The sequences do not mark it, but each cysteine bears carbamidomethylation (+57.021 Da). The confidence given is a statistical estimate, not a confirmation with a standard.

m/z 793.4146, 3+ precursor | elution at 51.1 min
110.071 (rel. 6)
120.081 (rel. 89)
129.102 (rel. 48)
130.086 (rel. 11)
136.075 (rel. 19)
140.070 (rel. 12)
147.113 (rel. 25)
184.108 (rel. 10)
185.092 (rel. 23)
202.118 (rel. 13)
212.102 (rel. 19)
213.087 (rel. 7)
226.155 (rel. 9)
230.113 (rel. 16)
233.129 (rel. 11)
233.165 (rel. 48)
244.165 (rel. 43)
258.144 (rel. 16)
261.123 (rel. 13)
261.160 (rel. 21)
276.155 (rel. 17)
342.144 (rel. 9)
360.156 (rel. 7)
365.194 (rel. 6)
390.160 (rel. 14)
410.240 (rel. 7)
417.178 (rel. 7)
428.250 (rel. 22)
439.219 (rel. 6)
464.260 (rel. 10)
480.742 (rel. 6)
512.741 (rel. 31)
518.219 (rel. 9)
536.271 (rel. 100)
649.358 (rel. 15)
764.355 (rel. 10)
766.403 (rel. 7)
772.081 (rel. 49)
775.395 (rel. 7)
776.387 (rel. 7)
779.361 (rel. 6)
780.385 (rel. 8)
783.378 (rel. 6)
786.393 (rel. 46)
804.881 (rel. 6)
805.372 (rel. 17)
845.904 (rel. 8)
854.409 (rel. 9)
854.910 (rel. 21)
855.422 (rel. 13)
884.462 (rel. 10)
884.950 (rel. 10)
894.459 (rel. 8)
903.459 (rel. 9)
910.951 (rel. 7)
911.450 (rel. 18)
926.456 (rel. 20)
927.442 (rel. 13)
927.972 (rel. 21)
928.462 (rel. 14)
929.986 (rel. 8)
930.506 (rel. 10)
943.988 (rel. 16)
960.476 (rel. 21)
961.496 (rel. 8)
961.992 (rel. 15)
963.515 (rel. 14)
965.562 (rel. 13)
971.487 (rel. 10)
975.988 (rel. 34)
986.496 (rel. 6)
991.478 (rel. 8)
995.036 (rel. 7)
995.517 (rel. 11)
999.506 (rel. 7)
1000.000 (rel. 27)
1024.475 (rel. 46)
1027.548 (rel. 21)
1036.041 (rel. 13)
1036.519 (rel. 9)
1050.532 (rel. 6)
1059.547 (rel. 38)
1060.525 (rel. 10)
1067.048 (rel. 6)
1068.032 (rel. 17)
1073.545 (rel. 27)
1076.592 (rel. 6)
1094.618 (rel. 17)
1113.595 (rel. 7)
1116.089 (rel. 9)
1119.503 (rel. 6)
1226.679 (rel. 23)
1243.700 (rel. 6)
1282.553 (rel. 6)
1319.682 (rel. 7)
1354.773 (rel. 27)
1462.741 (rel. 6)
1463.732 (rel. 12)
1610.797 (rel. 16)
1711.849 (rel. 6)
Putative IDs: {"FLEEEVRPLLKPYGNEM[+15.9949]AVK": "very strong, 99%"}
Molecular formula: C108H172N26O32S
Calculated mass: 2377.2352 Da
Mass error: -5.5 ppm
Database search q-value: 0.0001
Order not shown by the fragments: E5-R7, P8-L9, P12-Y13, G14-E16, M17-A18
Fragment assignments: 120.08 [imm F], 129.10 [y(1)-H2O+], 130.09 [y(1)-NH3+], 136.08 [imm Y], 147.11 [y(1)+], 233.17 [a(2)+], 261.16 [b(2)+], 464.26 [y(4)+], 480.74 [y(9)-CH4SO++], 512.74 [y(9)++], 764.36 [y(7)+], 772.08 [precursor-CH4SO+++], 903.46 [b(7)+], 930.51 [y(16)++], 960.48 [y(9)-CH4SO+], 995.04 [y(17)++], 1024.48 [y(9)+], 1027.55 [y(18)-CH4SO++], 1050.53 [y(18)-H2O++], 1059.55 [y(18)++], 1067.05 [b(18)++], 1113.60 [b(9)+], 1116.09 [y(19)++], 1226.68 [b(10)+], 1354.77 [b(11)+]

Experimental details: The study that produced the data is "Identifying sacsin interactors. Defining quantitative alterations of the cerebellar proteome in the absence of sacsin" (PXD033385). Species in the dataset: Homo sapiens and Mus musculus. Sample details: strain: C57BL/6; material: cerebellum; genotype: Sacs knockout; extract: whole tissue lysate (8 M urea); method: Orbitrap Exploris 480. Proteolytic enzyme: trypsin. Fragmentation mode: HCD.